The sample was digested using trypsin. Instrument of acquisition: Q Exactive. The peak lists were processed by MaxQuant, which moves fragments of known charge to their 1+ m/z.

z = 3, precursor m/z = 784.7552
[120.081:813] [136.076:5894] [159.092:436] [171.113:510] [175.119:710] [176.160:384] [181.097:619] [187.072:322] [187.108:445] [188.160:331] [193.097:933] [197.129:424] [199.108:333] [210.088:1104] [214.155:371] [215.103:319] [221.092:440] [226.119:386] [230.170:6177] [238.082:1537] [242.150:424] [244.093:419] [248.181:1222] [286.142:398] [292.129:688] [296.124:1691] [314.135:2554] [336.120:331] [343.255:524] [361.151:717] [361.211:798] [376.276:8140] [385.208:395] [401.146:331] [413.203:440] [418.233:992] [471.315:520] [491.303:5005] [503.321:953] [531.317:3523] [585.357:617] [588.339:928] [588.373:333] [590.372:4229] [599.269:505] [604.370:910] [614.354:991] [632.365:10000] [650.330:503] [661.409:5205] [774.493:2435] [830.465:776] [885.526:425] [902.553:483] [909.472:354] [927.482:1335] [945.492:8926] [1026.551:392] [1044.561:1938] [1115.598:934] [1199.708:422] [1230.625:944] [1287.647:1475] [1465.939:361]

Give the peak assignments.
{"136.076": "imm. Y", "171.113": "internal GL", "181.097": "internal TP-H2O", "187.072": "internal AD", "187.108": "internal DV-CO", "193.097": "internal GY-CO", "199.108": "internal TP", "214.155": "internal QL-CO", "215.103": "internal DV", "221.092": "internal GY", "230.170": "whole tag", "242.150": "internal QL", "244.093": "internal ADG", "286.142": "internal DVA", "292.129": "internal YQ", "296.124": "internal PTD-H2O", "314.135": "internal PTD", "336.120": "internal DGY", "361.211": "b1+", "376.276": "y1+", "413.203": "internal PTDV", "418.233": "b2+", "491.303": "y2+", "503.321": "a3+", "531.317": "b3+", "590.372": "y3+", "599.269": "internal PTDVAD", "604.370": "a4+", "614.354": "b4-H2O+", "632.365": "b4+", "661.409": "y4+", "774.493": "y5+", "830.465": "b6+", "885.526": "y6-NH3+", "902.553": "y6+", "927.482": "b7-H2O+", "945.492": "b7+", "1026.551": "b8-H2O+", "1044.561": "b8+", "1115.598": "b9+", "1230.625": "b10+", "1287.647": "b11+"}

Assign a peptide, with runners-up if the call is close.
[+229.1629]-MGLTPTDVADGYQLAVDK[+229.1629]
Match confidence: 99%
Competing matches: none

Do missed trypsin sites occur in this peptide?
It has none.

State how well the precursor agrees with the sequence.
Calculation gives m/z 784.7556, hence an error of -0.5 ppm.

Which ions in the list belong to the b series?
b1, b2, b3, b4, b6, b7, b8, b9, b10 and b11.

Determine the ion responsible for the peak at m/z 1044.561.
m/z 1044.561 is assigned as b8+, that is, the first 8 residues (MGLTPTDV), charge 1+.